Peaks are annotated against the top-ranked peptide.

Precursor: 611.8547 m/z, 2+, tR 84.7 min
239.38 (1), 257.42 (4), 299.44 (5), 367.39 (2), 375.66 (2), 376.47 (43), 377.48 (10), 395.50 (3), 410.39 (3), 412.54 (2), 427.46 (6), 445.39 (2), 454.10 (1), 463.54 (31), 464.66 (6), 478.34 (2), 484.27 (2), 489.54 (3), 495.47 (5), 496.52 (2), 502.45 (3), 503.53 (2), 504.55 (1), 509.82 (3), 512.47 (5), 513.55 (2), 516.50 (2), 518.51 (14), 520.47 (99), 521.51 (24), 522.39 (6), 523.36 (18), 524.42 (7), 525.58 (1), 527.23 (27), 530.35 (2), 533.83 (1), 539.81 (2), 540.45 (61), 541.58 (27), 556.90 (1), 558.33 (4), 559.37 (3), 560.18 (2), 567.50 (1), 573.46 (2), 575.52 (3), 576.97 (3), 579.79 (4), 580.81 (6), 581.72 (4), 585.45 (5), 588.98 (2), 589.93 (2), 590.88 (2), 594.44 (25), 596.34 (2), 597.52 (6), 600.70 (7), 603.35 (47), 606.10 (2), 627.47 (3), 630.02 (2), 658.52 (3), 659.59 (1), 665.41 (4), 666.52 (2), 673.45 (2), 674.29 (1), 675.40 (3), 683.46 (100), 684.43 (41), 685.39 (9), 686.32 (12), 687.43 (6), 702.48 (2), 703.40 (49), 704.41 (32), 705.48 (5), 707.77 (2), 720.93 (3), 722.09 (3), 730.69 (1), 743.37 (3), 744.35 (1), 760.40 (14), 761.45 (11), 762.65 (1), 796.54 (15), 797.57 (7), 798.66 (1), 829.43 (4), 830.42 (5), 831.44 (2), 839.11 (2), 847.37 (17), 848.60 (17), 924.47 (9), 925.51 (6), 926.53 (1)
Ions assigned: 376.47 -> y1+ | 377.48 -> y1+ 13C | 445.39 -> y2-H2O+ | 463.54 -> y2+ | 464.66 -> y2+ 13C | 502.45 -> y3-H2O+ | 520.47 -> y3+ | 521.51 -> y3+ 13C | 523.36 -> b5-NH3+ | 524.42 -> b5-NH3+ 13C | 527.23 -> y7++ | 540.45 -> b5+ | 541.58 -> b5+ 13C | 665.41 -> y4-H2O+ | 683.46 -> y4+ | 684.43 -> y4+ 13C | 686.32 -> b6-NH3+ | 687.43 -> b6-NH3+ 13C | 703.40 -> b6+ | 743.37 -> b7-NH3+ | 744.35 -> b7-NH3+ 13C | 760.40 -> b7+ | 796.54 -> y5+ | 797.57 -> y5+ 13C | 829.43 -> b8-H2O+ | 830.42 -> b8-NH3+ | 831.44 -> b8-NH3+ 13C | 847.37 -> b8+ | 924.47 -> y6+ | 925.51 -> y6+ 13C
Rank 1: GIQQLYGSK(tmt) (confident)
Chemical formula: C52[13C]4H92N13[15N]O16
Precursor error: +2.3 ppm
Cleavages seen: 7 of 8
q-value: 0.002
Protein match: Matrix metalloproteinase-14 (Mmp14, P53690)
Position in protein: 278-286
Species: Mus musculus
Observed mass: 1221.695 Da
Order not fixed by the main ion series: G1-I2

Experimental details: Material from Mus musculus was analysed. Proteolytic enzyme: trypsin. Instrument: Orbitrap Fusion; fragmentation: CID. Fragment m/z values are accurate only to about 0.5.